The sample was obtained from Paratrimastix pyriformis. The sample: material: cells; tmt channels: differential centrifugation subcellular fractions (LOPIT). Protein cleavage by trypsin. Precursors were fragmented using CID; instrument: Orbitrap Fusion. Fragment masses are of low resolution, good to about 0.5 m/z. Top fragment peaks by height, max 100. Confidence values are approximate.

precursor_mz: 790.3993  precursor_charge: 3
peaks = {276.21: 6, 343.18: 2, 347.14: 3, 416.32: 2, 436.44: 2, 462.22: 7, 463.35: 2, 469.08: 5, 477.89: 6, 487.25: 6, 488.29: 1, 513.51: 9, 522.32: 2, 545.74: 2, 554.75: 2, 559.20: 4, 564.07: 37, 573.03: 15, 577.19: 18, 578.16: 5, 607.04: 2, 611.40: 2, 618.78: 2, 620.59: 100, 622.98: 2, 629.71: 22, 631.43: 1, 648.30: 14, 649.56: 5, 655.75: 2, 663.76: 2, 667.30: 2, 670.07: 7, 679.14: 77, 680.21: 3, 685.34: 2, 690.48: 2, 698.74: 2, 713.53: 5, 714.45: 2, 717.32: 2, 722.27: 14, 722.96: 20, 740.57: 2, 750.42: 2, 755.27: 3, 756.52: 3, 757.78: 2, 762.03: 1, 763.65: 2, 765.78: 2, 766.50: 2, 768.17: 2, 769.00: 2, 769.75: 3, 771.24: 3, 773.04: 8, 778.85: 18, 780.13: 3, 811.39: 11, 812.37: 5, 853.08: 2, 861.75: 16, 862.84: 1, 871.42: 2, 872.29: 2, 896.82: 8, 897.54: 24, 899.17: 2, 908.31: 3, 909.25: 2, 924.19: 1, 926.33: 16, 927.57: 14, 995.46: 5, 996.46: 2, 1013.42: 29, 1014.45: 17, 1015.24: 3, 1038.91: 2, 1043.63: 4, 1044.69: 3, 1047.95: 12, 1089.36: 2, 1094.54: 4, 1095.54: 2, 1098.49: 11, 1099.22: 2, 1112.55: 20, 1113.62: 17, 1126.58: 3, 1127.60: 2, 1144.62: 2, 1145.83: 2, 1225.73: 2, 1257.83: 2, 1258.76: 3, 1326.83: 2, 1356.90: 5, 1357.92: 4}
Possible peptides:
  [TMT6plex]-WAPTVSTATLVSDYADDATR [99%]
Modifications: a TMT 6/10/11-plex tag on the N-terminus
Elemental formula: C101[13C]4H162N25[15N]O36
Calculated mass: 2368.1750 Da
Precursor error: +0.5 ppm
Intensity explained: 65%
Backbone bonds with an ion: 15 of 19
Precursor neutral mass: 2368.176 Da
Order not shown by the fragments: P3-T4, V5-A8
Fragment annotation: 276.21 y2, 347.14 y3, 416.32 b1, 462.22 y4, 463.35 y4+i, 487.25 b2, 488.29 b2+i, 559.20 y5-H2O, 573.03 b9^2, 577.19 y5, 578.16 y5+i, 620.59 b10-H2O^2, 629.71 b10^2, 648.30 y6, 663.76 y12^2, 667.30 b4-H2O, 679.14 b11^2, 685.34 b4, 722.27 b12^2, 766.50 b5-H2O, 811.39 y7, 812.37 y7+i, 861.75 b14^2, 908.31 y8-H2O, 909.25 y8-H2O+i, 926.33 y8, 995.46 y9-H2O, 1013.42 y9, 1014.45 y9+i, 1043.63 b8, 1044.69 b8+i, 1047.95 b18^2, 1098.49 b19^2, 1112.55 y10, 1113.62 y10+i, 1126.58 b9-H2O, 1127.60 b9-H2O+i, 1257.83 b10, 1356.90 b11, 1357.92 b11+i